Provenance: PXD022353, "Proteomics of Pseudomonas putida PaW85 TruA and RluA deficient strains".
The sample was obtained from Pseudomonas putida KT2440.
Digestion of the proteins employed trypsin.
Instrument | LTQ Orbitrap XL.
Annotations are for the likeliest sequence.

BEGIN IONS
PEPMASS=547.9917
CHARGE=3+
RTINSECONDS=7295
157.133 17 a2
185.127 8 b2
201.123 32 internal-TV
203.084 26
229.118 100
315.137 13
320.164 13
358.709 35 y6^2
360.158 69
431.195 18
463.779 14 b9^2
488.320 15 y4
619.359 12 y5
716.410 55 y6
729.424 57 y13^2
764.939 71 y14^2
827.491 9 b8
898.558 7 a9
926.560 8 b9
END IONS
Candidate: IAGFRPGKVPMTVIR (0.90)
Precursor mass error: -1.0 ppm; Intensity explained: 59%; Bond coverage: 6 of 14; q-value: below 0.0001